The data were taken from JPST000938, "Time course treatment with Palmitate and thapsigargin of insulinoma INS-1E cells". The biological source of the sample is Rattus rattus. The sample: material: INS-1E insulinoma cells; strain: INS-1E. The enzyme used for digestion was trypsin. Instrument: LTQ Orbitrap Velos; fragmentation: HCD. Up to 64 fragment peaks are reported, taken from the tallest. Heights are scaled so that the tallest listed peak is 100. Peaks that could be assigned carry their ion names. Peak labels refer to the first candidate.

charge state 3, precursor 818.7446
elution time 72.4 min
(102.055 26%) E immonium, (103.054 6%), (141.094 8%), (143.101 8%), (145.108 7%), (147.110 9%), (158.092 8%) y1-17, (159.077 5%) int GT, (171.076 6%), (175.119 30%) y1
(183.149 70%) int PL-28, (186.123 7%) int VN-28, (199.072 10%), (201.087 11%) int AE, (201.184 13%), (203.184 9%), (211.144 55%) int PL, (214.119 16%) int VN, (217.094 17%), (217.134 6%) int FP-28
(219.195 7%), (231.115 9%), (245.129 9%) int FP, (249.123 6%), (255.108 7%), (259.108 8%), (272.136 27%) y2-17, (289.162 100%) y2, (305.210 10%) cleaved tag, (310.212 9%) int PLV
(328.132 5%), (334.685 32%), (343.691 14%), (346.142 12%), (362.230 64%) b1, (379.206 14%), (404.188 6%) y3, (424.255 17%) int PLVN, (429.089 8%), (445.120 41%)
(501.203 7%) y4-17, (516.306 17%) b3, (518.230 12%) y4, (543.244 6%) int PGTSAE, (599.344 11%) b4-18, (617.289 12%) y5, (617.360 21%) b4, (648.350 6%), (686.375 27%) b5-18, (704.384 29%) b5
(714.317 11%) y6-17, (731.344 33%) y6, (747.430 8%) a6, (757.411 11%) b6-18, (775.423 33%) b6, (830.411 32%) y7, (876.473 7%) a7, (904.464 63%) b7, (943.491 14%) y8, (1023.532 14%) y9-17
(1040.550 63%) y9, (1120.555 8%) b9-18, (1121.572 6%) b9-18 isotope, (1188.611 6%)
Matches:
- (itraq8)-GPGTSAEFSEFPLVNVNDNR (0.99)
Error: -0.4 ppm
Precursor neutral mass: 2453.212 Da